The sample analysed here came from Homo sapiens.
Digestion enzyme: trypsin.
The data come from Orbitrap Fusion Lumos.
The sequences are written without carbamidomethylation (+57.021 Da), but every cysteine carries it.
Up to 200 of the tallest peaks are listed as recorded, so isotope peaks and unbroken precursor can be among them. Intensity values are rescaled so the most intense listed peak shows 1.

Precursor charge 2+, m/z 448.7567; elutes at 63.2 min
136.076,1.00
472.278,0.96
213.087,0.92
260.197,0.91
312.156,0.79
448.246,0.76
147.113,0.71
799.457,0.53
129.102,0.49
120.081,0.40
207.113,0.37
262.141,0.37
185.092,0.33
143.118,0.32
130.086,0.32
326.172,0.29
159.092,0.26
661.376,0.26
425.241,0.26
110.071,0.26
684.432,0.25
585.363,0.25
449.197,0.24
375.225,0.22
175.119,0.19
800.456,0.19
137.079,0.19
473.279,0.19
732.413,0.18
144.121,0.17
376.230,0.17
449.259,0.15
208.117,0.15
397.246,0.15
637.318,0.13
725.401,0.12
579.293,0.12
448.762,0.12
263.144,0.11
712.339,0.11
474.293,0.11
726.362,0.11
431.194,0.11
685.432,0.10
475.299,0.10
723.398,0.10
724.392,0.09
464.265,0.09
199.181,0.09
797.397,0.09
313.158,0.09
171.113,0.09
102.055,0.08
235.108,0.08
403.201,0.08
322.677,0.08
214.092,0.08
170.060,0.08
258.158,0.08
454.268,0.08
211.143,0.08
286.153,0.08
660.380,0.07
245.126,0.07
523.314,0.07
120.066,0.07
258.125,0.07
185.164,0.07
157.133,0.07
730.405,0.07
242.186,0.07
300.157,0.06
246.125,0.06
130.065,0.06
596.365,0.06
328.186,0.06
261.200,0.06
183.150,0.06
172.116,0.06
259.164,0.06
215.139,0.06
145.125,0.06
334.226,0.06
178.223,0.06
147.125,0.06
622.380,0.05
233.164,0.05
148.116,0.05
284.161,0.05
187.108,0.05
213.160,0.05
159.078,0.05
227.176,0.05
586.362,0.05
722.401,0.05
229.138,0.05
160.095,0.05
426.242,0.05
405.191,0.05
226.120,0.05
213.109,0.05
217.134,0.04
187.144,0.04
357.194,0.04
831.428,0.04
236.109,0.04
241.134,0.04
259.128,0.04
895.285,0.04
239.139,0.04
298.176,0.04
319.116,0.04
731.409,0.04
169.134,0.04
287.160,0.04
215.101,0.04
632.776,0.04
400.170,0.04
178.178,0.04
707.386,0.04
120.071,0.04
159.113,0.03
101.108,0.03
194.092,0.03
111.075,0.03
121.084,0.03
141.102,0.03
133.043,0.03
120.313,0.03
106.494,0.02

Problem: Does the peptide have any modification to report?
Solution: No, there is none to report.

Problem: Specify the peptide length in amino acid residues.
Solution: It has 8 residues.

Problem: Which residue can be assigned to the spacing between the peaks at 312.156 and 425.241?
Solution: The gap is 113.085, which matches leucine or isoleucine (L/I), residue mass 113.084.

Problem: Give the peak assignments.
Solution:
- 147.113: y1
- 260.197: y2
- 375.225: y3
- 472.278: y4
- 585.363: y5
- 684.432: y6
- 799.457: y7
- 213.087: b2
- 312.156: b3
- 425.241: b4
- 637.318: b6
- 129.102: y1-H2O
- 130.086: y1-NH3
- 242.186: y2-H2O
- 454.268: y4-H2O
- 185.092: a2
- 284.161: a3
- 397.246: a4
- 448.762: precursor²⁺
- 183.150: int. LP-CO
- 185.164: int. VL-CO
- 187.108: int. DV-CO
- 211.143: int. LP
- 213.160: int. VL
- 215.101: int. DV
- 326.172: int. LPD
- 328.186: int. DVL
- 101.108: imm. K
- 148.116: y1 iso1
- 214.092: b2 iso1
- 261.200: y2 iso1
- 313.158: b3 iso1
- 426.242: b4 iso1
- 473.279: y4 iso1
- 586.362: y5 iso1
- 685.432: y6 iso1
- 800.456: y7 iso1

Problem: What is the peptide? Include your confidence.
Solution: {"PDVLPDLK": "near certain"}